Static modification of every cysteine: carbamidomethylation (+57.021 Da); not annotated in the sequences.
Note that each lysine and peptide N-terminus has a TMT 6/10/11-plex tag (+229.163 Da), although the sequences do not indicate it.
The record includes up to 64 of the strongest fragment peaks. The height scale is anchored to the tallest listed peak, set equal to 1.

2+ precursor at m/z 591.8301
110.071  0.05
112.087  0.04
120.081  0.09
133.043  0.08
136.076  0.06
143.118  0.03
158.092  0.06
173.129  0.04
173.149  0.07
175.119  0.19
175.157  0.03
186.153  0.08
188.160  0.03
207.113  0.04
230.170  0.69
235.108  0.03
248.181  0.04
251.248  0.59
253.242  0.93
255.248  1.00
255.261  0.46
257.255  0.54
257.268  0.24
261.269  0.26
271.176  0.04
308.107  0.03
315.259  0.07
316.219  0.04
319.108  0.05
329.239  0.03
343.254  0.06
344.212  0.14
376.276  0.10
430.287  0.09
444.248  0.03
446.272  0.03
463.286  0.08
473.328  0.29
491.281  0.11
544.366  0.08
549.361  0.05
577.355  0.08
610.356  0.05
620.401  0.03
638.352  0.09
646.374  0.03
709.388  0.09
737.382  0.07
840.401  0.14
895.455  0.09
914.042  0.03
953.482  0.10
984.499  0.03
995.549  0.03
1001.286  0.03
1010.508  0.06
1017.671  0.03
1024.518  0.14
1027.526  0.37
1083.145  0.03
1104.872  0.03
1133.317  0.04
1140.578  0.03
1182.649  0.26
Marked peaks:
y_1 +R: 175.119
y_4 +TGI: 446.272
y_7 +SFC: 840.401
b_1 +I: 343.254
b_2 +S: 430.287
b_3 +F: 577.355
b_4 +C: 737.382
b_6 +TG: 895.455
y_1-NH3: 158.092
y_2-NH3: 271.176
a_1: 315.259
a_3: 549.361
a_4: 709.388
prec: 1182.649
immonium R-NH3: 112.087
immonium F: 120.081
immonium C(cam): 133.043
tag ion: 230.170
Top candidate: ISFCTGIR
Posterior probability: 0.90
Formula: C49[13C]4H88N13[15N]O14S | Monoisotopic mass: 1181.6430 Da | Cleavages seen: 6 of 7 | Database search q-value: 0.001 | Residues whose order the peaks leave open: T5-G6

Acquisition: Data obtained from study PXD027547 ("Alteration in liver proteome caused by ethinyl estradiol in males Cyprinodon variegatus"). Taxon: Cyprinodon variegatus. Experimental condition: run type: fraction series; material: liver; sex: male; TMT mix: 5 ethinyl estradiol 100 ng/L pools and 5 solvent control (DMSO) pools; time: 7 days exposure. Digestion was done with trypsin. Instrument | LTQ Orbitrap Elite.